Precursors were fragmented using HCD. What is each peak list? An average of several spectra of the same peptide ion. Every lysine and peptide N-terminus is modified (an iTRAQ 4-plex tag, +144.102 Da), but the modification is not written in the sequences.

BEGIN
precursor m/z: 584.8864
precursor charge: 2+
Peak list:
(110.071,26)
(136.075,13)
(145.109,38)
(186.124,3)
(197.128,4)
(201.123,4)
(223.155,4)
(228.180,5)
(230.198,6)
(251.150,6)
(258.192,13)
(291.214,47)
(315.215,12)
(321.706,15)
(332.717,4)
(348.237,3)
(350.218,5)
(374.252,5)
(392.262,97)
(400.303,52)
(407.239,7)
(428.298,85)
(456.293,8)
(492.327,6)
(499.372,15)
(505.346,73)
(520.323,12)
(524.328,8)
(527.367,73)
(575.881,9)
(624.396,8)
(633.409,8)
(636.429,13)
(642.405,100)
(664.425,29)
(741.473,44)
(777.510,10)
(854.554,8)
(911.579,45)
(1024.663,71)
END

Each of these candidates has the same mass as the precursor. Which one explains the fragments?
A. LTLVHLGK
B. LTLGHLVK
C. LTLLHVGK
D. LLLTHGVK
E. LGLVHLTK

(E)
Tally of matched b and y ions: 5 for A, 4 for B, 5 for C, 4 for D and 16 for E.

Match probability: 0.99
Matched peaks: 110.071 = imm. H | 145.109 = cleaved tag | 223.155 = int(HL-CO) | 230.198 = a1 | 251.150 = int(HL) | 258.192 = b1 | 291.214 = y1 | 315.215 = b2 | 321.706 = y4 2+ | 332.717 = b5 2+ | 350.218 = int(LVH) | 374.252 = y2-H2O | 392.262 = y2 | 400.303 = a3 | 407.239 = int(GLVH) | 428.298 = b3 | 456.293 = y7 2+ | 499.372 = a4 | 505.346 = y3 | 527.367 = b4 | 575.881 = precursor-H2O 2+ | 624.396 = y4-H2O | 636.429 = a5 | 642.405 = y4 | 664.425 = b5 | 741.473 = y5 | 777.510 = b6 | 854.554 = y6 | 911.579 = y7